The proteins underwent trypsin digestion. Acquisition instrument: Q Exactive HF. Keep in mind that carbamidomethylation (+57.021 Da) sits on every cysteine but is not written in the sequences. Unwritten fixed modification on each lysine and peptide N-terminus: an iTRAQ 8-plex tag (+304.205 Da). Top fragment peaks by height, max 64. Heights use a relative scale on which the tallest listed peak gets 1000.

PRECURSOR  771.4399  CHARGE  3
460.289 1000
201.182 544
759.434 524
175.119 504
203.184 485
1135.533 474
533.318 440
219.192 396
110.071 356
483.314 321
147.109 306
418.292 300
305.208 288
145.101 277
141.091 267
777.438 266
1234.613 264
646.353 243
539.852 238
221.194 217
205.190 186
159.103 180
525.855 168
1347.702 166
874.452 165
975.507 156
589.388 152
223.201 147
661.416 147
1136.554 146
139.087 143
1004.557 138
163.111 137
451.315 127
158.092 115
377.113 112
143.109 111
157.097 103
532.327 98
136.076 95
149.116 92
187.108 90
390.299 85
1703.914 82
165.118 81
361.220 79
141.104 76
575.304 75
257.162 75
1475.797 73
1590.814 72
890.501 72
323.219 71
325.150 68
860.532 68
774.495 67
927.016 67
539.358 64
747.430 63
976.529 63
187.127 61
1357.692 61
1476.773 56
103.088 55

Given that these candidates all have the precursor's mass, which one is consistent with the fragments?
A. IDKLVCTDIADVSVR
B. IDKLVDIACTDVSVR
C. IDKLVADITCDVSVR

A
Matched b and y ions by option: 19 for A, 14 for B and 14 for C.

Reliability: 0.99
What each peak is: y1-NH3 158.09, y1 175.12, int(VS) 187.11, y2-NH3 257.16, y3 361.22, int(CTD) 377.11, a1 390.30, b1 418.29, y4 460.29, b3++ 483.31, b2 533.32, b4++ 539.85, y5 575.30, b5++ 589.39, y6 646.35, int(DKL) 661.42, y7 759.43, b8++ 777.44, y8 874.45, y13++ 890.50, b11++ 927.02, y9 975.51, y10 1135.53, y11 1234.61, y12 1347.70